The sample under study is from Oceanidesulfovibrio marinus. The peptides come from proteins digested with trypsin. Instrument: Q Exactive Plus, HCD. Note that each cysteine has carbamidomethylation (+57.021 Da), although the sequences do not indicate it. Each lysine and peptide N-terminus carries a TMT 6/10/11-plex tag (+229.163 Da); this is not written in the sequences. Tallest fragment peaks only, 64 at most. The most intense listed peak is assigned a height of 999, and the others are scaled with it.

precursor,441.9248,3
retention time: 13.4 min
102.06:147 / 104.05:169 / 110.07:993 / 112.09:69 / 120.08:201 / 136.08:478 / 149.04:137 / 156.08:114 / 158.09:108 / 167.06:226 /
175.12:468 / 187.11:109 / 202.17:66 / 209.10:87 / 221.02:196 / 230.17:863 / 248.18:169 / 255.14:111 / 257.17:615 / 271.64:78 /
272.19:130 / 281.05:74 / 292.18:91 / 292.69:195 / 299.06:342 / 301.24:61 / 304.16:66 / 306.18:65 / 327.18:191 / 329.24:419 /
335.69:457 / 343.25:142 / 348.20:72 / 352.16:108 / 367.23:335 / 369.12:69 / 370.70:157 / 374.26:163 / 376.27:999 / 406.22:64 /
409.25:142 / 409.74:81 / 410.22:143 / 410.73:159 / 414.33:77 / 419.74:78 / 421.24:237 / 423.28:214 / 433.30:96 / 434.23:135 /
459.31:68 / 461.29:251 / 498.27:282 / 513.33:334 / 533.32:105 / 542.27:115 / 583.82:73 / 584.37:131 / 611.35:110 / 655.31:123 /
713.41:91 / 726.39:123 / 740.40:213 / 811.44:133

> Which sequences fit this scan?
HMLEAHK, probability 99%

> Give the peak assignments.
376.27 = y1, 513.33 = y2, 257.17 = y2 2+, 584.37 = y3, 292.69 = y3 2+, 713.41 = y4, 367.23 = b1, 498.27 = b2, 611.35 = b3, 306.18 = b3 2+, 740.40 = b4, 370.70 = b4 2+, 811.44 = b5, 406.22 = b5 2+, 348.20 = y4-H2O 2+, 102.06 = imm E, 104.05 = imm M, 110.07 = imm H, 230.17 = tag ion

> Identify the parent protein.
Alpha/beta hydrolase (E8L03_12755, A0ABX6NGL7), residues 121 to 127 (shared; other genes: 1).